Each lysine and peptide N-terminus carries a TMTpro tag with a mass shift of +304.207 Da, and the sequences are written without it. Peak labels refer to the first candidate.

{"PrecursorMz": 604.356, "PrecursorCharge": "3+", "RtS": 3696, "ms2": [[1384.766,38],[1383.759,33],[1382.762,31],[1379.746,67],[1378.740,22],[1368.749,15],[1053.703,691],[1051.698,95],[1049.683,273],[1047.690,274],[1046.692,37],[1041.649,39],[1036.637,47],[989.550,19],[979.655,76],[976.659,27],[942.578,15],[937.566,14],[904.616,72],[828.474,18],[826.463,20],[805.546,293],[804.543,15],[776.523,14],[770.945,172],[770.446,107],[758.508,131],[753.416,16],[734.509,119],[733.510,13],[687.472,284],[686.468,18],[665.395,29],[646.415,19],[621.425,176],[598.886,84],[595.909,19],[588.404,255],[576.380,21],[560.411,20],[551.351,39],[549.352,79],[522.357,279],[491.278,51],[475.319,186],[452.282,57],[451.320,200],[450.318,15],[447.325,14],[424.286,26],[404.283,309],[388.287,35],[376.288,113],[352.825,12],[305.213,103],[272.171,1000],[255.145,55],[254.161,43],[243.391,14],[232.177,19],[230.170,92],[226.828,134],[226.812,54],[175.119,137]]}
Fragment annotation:
175.119,y1
272.171,y2
452.282,b1
551.351,b2
665.395,b3
549.352,b4²⁺
598.886,b5²⁺
770.446,b8²⁺
254.161,y2-H2O
255.145,y2-NH3
424.286,a1
646.415,internal VNK
305.213,tag ion
770.945,b8²⁺ M+1
Candidate sequences:
#1 FVNKVPMDPR (0.99)
Modified residues: only the fixed ones | Molecular formula: C70[13C]14H137N17[15N]4O20S | Calculated mass: 1810.0421 Da | Intensity explained: 29% | Backbone bonds with an ion: 7 of 9 | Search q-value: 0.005 | Species: Bdellovibrio bacteriovorus | Precursor neutral mass: 1810.046 Da

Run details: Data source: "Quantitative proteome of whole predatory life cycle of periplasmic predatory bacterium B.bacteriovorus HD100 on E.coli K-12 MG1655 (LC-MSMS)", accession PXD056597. The sample is from Bdellovibrio bacteriovorus HD100. Experimental condition: strain: HD100 and K-12 MG1655; material: cell pellet; genotype: wild type; medium: Ca/HEPES buffer. The protein sample was treated with trypsin for digestion. Spectra from Orbitrap Fusion Lumos.